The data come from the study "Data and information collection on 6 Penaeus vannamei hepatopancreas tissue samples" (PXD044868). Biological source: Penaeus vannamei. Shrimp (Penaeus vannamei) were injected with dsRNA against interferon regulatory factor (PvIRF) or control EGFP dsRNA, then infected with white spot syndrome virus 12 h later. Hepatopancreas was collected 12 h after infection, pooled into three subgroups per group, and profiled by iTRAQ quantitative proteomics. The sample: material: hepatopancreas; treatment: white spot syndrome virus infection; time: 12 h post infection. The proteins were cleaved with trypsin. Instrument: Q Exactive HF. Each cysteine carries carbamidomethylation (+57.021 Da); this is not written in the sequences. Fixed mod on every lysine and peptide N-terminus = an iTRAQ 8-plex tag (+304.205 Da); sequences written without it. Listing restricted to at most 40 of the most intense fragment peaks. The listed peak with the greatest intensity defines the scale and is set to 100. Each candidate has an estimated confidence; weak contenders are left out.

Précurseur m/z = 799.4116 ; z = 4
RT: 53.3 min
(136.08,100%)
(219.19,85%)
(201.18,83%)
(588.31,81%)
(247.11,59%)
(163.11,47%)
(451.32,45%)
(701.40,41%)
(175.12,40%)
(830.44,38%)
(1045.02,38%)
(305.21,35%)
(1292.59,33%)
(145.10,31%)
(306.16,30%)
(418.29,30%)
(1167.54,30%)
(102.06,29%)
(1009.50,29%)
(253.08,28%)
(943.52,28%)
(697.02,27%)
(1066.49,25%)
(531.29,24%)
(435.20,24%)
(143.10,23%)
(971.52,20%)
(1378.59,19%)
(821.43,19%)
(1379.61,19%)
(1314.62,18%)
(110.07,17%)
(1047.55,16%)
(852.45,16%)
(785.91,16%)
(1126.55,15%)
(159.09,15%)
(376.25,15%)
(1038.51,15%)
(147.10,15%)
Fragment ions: 175.12 = y1+, 531.29 = y5+, 588.31 = y6+, 701.40 = y7+, 830.44 = y8+, 943.52 = y9+, 376.25 = b1+, 785.91 = b8++, 821.43 = b9++, 1045.02 = b13++, 1126.55 = b14++, 102.06 = E immonium, 136.08 = Y immonium, 305.21 = whole tag
Best candidate: ALDEEM(ox)KEAFN(deam)NAYLELGGLGER (weak); else ALDEEM(ox)KEAFNN(deam)AYLELGGLGER (weak)
Localization is not certain.